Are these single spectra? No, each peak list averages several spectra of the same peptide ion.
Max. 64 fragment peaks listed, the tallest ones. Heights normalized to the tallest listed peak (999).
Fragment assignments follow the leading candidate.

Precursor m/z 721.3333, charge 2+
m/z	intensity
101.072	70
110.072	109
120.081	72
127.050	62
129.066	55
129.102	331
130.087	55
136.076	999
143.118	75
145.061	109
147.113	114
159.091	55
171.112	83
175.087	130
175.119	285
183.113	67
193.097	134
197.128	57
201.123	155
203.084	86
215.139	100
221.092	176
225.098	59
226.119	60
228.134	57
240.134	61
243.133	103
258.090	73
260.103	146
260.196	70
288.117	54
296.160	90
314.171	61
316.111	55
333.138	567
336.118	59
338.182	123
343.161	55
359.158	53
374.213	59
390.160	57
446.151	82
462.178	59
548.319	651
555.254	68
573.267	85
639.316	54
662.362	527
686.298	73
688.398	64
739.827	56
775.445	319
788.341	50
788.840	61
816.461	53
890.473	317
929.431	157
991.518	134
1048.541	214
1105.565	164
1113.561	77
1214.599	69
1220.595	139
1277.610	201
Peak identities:
136.076,imm(Y)
175.119,y1
193.097,a2
203.084,b2-H2O
221.092,b2
336.118,b3
338.182,y2
374.213,int. PLY
548.319,y4
First choice: YGDGGTDIN(+0.98)PLYR
Confidence in the match: 90%
Also possible: none close
Formula: C63H92N16O23 | Monoisotopic mass: 1440.6521 Da | Bonds covered: 5 of 12 | Source protein: NH(3)-dependent NAD(+) synthetase (nadE, P18843) | Position in protein: 174-186 | Protein's organism: Escherichia coli

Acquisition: Sample source (organism): Escherichia coli. Tandem mass spectra were obtained by HCD.